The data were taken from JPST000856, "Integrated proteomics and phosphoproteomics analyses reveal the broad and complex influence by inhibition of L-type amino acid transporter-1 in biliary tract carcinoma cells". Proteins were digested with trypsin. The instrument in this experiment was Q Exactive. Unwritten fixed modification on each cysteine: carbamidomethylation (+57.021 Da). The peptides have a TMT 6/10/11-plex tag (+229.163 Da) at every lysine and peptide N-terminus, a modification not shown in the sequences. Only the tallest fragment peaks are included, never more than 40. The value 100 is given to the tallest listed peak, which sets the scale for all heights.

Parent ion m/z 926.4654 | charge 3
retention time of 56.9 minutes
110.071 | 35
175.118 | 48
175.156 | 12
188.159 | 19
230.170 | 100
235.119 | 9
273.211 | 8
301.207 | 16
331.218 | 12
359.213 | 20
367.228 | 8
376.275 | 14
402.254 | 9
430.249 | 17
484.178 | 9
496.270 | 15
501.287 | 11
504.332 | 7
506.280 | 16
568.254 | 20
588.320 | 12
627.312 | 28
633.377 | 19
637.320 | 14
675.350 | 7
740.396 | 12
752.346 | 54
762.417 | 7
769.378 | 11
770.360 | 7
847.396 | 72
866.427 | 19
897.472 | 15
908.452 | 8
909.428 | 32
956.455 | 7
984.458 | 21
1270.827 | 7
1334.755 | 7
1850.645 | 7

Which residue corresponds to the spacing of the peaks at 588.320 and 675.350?
The match is serine (S): gap 87.030, residue mass 87.032.

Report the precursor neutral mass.
Mass (neutral) 2776.374 Da, computed as (m/z − 1.00728) × 3.

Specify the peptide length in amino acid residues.
The peptide has 19 residues.

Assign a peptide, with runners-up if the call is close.
AEASSGDHPTDTEMKEEQK [almost certain, 99%]

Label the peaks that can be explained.
| m/z | ion |
|---|---|
| 110.071 | imm. H |
| 230.170 | cleaved tag |
| 273.211 | a1 |
| 301.207 | b1 |
| 376.275 | y1 |
| 402.254 | a2 |
| 430.249 | b2 |
| 501.287 | b3 |
| 504.332 | y2 |
| 588.320 | b4 |
| 633.377 | y3 |
| 675.350 | b5 |
| 762.417 | y4 |
| 847.396 | b7 |
| 897.472 | y11(2+) |
| 984.458 | b8 |

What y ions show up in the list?
y1, y2, y3, y4 and y11.

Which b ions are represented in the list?
b1, b2, b3, b4, b5, b7 and b8.